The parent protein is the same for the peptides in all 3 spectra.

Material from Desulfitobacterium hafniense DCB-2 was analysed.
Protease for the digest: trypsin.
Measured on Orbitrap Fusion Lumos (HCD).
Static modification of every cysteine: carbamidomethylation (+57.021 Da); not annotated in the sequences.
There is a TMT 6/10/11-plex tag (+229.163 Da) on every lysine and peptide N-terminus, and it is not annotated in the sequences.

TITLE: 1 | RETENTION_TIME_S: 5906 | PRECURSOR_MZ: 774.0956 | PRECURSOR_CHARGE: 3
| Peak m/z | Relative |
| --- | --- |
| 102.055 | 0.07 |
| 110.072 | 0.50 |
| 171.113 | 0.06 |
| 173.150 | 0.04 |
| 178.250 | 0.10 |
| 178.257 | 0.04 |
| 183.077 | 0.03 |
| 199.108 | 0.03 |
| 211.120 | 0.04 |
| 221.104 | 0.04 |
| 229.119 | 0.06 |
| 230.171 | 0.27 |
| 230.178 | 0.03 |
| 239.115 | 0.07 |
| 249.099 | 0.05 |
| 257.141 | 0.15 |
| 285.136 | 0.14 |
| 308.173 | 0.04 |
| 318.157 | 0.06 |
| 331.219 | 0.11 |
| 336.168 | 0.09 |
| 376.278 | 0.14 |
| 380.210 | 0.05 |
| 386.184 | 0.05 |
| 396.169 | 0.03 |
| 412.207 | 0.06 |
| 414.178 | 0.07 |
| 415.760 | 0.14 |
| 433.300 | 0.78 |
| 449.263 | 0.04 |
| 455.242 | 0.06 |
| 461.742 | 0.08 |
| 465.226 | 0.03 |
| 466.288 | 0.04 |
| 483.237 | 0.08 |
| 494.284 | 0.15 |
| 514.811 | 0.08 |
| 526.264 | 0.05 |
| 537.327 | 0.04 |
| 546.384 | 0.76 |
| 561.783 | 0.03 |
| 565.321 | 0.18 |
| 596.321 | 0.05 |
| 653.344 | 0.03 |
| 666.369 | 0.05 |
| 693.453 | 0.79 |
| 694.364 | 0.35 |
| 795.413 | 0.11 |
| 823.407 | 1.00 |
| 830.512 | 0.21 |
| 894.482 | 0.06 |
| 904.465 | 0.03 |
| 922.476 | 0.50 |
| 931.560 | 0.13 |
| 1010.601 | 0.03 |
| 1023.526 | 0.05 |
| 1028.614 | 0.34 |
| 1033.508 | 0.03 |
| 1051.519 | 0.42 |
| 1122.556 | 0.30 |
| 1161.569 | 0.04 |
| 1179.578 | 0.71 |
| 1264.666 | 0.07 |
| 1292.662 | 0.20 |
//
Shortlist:
* TYAEQ(deam)VEAGLPTHFIGK (0.99)
Fragment annotation:
102.055 E immonium
110.072 H immonium
171.113 int GL
199.108 int PT
211.120 int TH-CO
221.104 int TH-H2O
229.119 int Q(deam)V
230.171 intact tag
239.115 int TH
257.141 int HF-CO
285.136 int HF
318.157 int PTH-H2O
331.219 b1
336.168 int PTH
376.278 y1
386.184 int THF
415.760 y5^2
433.300 y2
455.242 int HFIG
466.288 y6^2
483.237 int PTHF
494.284 b2
514.811 y7^2
537.327 a3
546.384 y3
565.321 b3
596.321 int PTHFI
653.344 int PTHFIG
666.369 a4
693.453 y4
694.364 b4
795.413 a5
823.407 b5
830.512 y5
894.482 a6
904.465 b6-H2O
922.476 b6
931.560 y6
1010.601 y7-H2O
1023.526 a7
1028.614 y7
1033.508 b7-H2O
1051.519 b7
1122.556 b8
1161.569 b9-H2O
1179.578 b9
1264.666 a10
1292.662 b10

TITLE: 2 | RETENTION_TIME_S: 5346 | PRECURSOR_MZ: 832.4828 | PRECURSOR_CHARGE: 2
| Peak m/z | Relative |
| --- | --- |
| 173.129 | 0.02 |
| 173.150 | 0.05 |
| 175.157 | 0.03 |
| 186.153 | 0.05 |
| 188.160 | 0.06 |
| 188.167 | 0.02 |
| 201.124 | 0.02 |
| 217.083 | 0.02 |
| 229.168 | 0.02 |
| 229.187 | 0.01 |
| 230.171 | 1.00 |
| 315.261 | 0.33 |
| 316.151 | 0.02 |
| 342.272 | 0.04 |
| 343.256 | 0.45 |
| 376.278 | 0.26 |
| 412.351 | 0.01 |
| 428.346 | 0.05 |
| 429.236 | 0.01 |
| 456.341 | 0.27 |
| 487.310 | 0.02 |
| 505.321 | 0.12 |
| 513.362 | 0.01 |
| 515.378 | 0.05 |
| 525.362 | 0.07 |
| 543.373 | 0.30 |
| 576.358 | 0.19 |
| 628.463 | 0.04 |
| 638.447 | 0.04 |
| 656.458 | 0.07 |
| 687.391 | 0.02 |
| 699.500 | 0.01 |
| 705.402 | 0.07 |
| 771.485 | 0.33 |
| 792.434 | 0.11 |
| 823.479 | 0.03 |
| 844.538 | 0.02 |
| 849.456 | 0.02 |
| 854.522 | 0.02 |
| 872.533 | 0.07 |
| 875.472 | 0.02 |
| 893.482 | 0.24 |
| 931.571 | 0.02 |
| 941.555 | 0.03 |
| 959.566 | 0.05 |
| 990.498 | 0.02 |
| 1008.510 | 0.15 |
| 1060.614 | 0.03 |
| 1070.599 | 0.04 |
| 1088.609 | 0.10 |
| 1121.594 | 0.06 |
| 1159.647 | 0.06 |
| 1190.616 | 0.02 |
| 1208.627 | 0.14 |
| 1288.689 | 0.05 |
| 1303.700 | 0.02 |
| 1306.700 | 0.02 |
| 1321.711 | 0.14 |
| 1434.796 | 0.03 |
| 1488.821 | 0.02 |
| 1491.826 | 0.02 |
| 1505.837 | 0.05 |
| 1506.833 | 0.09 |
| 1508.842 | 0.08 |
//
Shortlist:
* ILSIDTSEAEK (0.99)
Fragment annotation:
173.129 int LS-CO
201.124 int LS
217.083 int DT
230.171 intact tag
315.261 a1
316.151 int SID
343.256 b1
376.278 y1
428.346 a2
429.236 int LSID
456.341 b2
487.310 y2-H2O
505.321 y2
515.378 a3
525.362 b3-H2O
543.373 b3
576.358 y3
628.463 a4
638.447 b4-H2O
656.458 b4
687.391 y4-H2O
705.402 y4
771.485 b5
792.434 y5
823.479 precursor-H2O^2
844.538 a6
854.522 b6-H2O
872.533 b6
875.472 y6-H2O
893.482 y6
931.571 a7
941.555 b7-H2O
959.566 b7
990.498 y7-H2O
1008.510 y7
1060.614 a8
1070.599 b8-H2O
1088.609 b8
1121.594 y8
1159.647 b9
1190.616 y9-H2O
1208.627 y9
1288.689 b10
1303.700 y10-H2O
1321.711 y10

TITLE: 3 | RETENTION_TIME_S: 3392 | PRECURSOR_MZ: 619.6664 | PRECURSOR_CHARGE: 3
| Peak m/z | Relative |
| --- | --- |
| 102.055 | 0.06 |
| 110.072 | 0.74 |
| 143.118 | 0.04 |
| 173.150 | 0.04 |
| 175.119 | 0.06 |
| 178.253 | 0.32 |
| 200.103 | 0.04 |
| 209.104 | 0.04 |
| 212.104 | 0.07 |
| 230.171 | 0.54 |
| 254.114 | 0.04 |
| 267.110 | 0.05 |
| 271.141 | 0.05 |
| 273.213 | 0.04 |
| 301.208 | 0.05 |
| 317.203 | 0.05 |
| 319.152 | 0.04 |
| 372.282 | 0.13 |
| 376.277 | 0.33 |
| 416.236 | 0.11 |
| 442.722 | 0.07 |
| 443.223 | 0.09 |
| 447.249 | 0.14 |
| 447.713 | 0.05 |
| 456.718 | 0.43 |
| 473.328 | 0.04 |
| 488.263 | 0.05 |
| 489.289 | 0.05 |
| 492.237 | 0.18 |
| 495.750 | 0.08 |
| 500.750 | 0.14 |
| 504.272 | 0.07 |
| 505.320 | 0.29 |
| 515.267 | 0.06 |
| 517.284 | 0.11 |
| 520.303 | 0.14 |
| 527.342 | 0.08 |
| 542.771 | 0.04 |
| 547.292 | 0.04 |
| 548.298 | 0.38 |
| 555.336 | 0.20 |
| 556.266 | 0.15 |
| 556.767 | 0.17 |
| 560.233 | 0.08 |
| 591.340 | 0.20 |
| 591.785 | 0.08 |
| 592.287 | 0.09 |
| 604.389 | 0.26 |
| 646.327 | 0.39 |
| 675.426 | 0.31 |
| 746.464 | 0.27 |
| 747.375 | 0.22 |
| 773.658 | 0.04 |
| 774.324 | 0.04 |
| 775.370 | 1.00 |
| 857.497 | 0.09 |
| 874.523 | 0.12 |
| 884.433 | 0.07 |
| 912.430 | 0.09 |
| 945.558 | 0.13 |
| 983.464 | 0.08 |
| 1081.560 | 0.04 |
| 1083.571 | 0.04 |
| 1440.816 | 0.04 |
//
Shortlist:
* ADTEEHAQAAVEK (0.99)
Fragment annotation:
102.055 E immonium
110.072 H immonium
200.103 int AQ
209.104 int HA
230.171 intact tag
267.110 int EH
271.141 int AQA
273.213 a1
301.208 b1
376.277 y1
416.236 b2
447.713 b6-H2O^2
456.718 b6^2
489.289 a3
492.237 b7^2
505.320 y2
517.284 b3
556.266 b8^2
556.767 b8^2 isotope
591.785 b9^2
592.287 b9^2 isotope
604.389 y3
646.327 b4
675.426 y4
746.464 y5
747.375 a5
775.370 b5
857.497 y6-NH3
874.523 y6
884.433 a6
912.430 b6
945.558 y7
983.464 b7

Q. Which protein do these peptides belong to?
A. Aldehyde oxidase and xanthine dehydrogenase molybdopterin binding (Dhaf_3146, B8G1B6).

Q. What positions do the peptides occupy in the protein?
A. ILSIDTSEAEK (222-232), ADTEEHAQAAVEK (287-299), TYAEQVEAGLPTHFIGK (728-744).

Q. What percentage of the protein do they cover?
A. Coverage by residue: 41 of 910 (5%).